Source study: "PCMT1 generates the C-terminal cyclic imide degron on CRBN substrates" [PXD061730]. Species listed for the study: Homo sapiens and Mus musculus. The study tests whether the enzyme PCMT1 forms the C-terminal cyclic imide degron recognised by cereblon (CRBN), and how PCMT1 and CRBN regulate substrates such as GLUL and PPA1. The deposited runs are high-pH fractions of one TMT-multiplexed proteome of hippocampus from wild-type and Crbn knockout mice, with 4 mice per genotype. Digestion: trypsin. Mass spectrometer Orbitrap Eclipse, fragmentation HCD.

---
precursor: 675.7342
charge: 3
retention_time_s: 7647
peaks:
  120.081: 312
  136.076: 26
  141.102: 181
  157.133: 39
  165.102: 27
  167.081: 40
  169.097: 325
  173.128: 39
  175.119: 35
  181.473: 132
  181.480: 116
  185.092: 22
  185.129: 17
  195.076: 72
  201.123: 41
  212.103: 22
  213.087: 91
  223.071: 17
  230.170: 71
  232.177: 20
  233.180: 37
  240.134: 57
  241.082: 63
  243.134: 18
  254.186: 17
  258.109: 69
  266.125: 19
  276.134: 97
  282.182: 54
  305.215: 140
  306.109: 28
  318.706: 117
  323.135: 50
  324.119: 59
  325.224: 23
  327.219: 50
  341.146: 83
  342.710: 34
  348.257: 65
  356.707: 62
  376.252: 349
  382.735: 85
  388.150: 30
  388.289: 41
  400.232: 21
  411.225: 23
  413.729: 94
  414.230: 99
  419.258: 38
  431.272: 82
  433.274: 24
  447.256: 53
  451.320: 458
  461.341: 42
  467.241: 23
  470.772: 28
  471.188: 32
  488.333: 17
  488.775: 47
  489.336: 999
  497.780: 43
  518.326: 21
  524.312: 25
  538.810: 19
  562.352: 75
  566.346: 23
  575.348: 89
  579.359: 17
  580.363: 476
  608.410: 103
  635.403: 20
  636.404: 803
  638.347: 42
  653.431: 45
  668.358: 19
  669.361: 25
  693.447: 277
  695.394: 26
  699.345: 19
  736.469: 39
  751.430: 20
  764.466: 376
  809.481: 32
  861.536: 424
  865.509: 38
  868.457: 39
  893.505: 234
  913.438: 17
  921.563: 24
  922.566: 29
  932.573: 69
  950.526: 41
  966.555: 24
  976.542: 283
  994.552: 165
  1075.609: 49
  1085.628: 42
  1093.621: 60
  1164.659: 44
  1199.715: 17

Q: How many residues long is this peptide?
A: Length: 13 residues.

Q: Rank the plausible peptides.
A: (tmtpro)-ALFQETVAPAIEK(tmtpro)
Certainty: confident, 99%

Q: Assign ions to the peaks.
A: 451.320 y1; 580.363 y2; 693.447 y3; 861.536 y5; 431.272 y5++; 932.573 y6; 695.394 y10++; 376.252 b1; 489.336 b2; 636.404 b3; 764.466 b4; 893.505 b5; 994.552 b6; 1093.621 b7; 1164.659 b8; 562.352 y2-H2O; 976.542 b6-H2O; 1075.609 b7-H2O; 348.257 a1; 461.341 a2; 608.410 a3; 736.469 a4; 865.509 a5; 966.555 a6; 141.102 internal AP-CO; 157.133 internal AI-CO; 169.097 internal AP; 173.128 internal TV-CO; 185.129 internal AI; 201.123 internal TV; 240.134 internal APA; 243.134 internal IE; 258.109 internal QE; 276.134 internal FQ; 282.182 internal PAI; 411.225 internal PAIE; 120.081 imm(F); 305.215 tag ion

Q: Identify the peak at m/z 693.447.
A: That peak, m/z 693.447, is y3: the last 3 residues (IEK), charge 1+.

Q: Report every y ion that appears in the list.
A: y1, y2, y3, y5, y6 and y10.

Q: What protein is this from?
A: Large ribosomal subunit protein mL41 (Mrpl41, Q9CQN7, Mus musculus), residues 88 to 100.